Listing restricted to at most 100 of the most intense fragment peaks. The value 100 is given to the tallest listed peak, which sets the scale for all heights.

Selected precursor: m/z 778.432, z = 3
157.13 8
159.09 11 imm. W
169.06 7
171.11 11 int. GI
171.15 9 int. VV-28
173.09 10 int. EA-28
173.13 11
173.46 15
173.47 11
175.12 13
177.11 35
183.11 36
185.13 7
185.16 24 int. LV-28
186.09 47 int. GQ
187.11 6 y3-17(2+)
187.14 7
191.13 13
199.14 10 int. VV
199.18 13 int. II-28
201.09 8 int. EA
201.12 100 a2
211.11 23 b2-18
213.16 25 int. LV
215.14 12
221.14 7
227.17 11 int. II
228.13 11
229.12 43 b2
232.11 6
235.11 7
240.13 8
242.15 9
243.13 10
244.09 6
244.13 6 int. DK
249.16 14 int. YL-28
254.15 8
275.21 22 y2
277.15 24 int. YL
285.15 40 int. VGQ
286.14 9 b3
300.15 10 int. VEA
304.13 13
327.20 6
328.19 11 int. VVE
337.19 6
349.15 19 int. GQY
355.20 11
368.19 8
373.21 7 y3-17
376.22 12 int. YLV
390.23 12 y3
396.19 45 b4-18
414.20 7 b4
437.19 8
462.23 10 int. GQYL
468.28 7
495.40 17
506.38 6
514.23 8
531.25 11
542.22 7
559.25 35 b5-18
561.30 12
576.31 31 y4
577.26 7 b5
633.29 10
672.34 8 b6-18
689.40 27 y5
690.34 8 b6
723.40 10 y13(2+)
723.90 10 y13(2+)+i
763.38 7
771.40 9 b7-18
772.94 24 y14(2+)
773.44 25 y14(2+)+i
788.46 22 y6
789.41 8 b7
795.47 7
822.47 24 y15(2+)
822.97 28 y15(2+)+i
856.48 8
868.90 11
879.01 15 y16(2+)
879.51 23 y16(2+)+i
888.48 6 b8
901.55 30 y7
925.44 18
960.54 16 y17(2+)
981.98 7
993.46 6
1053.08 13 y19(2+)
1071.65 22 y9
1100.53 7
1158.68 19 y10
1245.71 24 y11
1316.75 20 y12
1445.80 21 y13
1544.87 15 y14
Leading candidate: EVGQYLVVEASSGIIVIWDKK, high, 99%
PTMs: none
Elemental formula: C108H173N25O32
Theoretical neutral mass: 2332.2678 Da
Intensity explained: 71%
Bond coverage: 17 of 20
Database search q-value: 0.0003
Measured neutral mass: 2332.274 Da
Order not fixed by the main ion series: E1-V2, G13-I14

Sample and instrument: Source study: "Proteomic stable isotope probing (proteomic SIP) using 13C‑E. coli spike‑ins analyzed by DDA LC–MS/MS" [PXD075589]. Experimental condition: organism: mouse gut microbiome with Escherichia coli spike-in; material: feces peptides spiked with E. coli peptides; treatment: 13C-labeled E. coli peptide spike-in; dose: 50 atom% 13C. The protease used was trypsin. The fragmentation method was HCD, and the measurements were made on Orbitrap Fusion.